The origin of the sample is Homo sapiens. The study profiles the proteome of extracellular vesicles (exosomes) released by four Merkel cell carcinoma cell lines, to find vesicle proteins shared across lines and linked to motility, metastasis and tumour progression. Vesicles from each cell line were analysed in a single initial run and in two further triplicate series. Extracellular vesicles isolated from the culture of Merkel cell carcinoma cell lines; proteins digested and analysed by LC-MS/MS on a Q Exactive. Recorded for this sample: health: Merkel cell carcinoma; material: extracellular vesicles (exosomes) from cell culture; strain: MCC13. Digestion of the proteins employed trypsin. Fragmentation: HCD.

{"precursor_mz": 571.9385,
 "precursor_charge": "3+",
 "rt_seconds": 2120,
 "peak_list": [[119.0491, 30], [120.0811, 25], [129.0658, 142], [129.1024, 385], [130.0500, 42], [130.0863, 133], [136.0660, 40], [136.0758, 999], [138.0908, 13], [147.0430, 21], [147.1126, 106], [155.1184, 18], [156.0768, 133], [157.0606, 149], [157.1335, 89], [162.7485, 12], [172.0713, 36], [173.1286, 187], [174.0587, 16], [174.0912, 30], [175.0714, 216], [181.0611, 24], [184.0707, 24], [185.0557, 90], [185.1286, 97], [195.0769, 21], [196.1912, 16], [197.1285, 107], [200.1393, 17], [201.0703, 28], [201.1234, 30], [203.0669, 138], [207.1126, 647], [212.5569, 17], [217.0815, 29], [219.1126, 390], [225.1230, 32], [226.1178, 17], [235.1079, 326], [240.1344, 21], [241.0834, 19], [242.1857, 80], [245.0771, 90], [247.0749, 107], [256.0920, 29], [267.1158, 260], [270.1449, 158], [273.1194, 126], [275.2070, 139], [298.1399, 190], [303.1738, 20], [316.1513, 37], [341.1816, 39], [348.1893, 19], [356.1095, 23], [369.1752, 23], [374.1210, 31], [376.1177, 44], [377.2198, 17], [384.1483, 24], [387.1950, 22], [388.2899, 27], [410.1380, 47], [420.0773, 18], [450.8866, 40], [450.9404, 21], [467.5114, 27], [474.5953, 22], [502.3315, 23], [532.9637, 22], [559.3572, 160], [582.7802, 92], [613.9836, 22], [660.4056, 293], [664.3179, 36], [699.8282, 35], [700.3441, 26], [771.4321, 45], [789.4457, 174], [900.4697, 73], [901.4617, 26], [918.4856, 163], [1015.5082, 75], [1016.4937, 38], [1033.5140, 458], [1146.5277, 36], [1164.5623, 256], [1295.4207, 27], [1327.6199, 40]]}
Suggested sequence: N(+0.98)SIAYMDEETGNLKK
Reliability: confident, 99%
PTMs: deamidation on N1
Molecular formula: C72H116N18O28S
Calculated monoisotopic mass: 1712.7927 Da
Mass error: +0.6 ppm
Protein match: Collagen alpha-2(I) chain (COL1A2, P08123)
Taxon: Homo sapiens
Neutral mass: 1712.794 Da
Residues whose order the peaks leave open: N1-S2
Annotated peaks: 129.1024 (y1-H2O); 130.0863 (y1-NH3); 136.0758 (immonium Y); 147.1126 (y1); 157.1335 (internal IA-CO); 172.0713 (internal GN); 173.1286 (internal SI-CO); 175.0714 (a2); 185.0557 (b2-H2O); 185.1286 (internal IA); 201.1234 (internal SI); 203.0669 (b2); 207.1126 (internal AY-CO); 217.0815 (internal DE-CO); 235.1079 (internal AY); 242.1857 (internal LK); 245.0771 (internal DE); 247.0749 (internal MD); 273.1194 (internal TGN); 275.2070 (y2); 298.1399 (b3-H2O); 316.1513 (b3); 348.1893 (internal IAY); 356.1095 (internal DEE-H2O); 369.1752 (b4-H2O); 374.1210 (internal DEE); 376.1177 (internal MDE); 387.1950 (b4); 388.2899 (y3); 410.1380 (internal YMD); 502.3315 (y4); 559.3572 (y5); 582.7802 (y10++); 660.4056 (y6); 664.3179 (y11++); 699.8282 (y12++); 771.4321 (y7-H2O); 789.4457 (y7); 900.4697 (y8-H2O); 901.4617 (y8-NH3); 918.4856 (y8); 1015.5082 (y9-H2O); 1016.4937 (y9-NH3); 1033.5140 (y9); 1146.5277 (y10-H2O); 1164.5623 (y10); 1327.6199 (y11)